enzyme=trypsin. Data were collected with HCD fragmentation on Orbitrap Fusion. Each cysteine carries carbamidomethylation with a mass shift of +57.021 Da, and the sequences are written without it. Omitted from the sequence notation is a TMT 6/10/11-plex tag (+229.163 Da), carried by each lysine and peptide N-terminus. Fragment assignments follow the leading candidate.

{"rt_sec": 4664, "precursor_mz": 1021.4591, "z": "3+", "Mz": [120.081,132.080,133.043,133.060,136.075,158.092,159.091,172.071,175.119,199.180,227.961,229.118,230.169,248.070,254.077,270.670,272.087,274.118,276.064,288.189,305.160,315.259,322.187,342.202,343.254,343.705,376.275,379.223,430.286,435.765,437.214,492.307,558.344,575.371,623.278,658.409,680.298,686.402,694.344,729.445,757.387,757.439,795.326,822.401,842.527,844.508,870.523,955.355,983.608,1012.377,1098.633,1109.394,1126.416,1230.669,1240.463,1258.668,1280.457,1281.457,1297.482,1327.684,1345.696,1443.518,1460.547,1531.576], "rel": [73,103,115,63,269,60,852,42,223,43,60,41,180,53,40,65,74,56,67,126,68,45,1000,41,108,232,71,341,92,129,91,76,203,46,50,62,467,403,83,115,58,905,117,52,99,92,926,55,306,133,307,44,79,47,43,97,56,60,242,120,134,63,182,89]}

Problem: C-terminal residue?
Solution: Arginine, written R.

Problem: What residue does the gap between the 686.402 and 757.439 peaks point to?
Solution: The interval measures 71.037 and matches alanine (A), residue mass 71.037.

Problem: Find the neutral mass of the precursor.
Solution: By the relation M = (m/z − 1.00728) × 3, M is 3061.355 Da.

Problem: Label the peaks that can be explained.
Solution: 175.12 -> y1 +R, 322.19 -> y2 +F, 437.21 -> y3 +D, 623.28 -> y5 +GE, 680.30 -> y6 +G, 795.33 -> y7 +D, 955.36 -> y8 +C, 1012.38 -> y9 +G, 1126.42 -> y10 +N, 1240.46 -> y11 +N, 1297.48 -> y12 +G, 1460.55 -> y13 +Y, 1531.58 -> y14 +A, 343.25 -> b1 +L, 430.29 -> b2 +S, 558.34 -> b3 +Q, 686.40 -> b4 +Q, 757.44 -> b5 +A, 870.52 -> b6 +L, 983.61 -> b7 +I, 1098.63 -> b8 +D, 1258.67 -> b9 +C, 1345.70 -> b10 +S, 158.09 -> y1-NH3, 305.16 -> y2-NH3, 1109.39 -> y10-NH3, 1280.46 -> y12-NH3, 1443.52 -> y13-NH3, 1327.68 -> b10-H2O, 315.26 -> a1, 658.41 -> a4, 729.45 -> a5, 842.53 -> a6, 1230.67 -> a9, 172.07 -> int. GN, 229.12 -> int. ID, 248.07 -> int. CS, 274.12 -> int. SW, 276.06 -> int. DC, 342.20 -> int. LID, 120.08 -> Imm-F, 133.04 -> Imm-C(cam), 136.08 -> Imm-Y, 159.09 -> Imm-W, 230.17 -> whole tag, 1281.46 -> y12-NH3 isotope

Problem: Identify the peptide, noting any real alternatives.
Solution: LSQQALIDCSWAYGNNGCDGGEDFR - near certain

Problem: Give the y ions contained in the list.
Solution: y1, y2, y3, y5, y6, y7, y8, y9, y10, y11, y12, y13 and y14.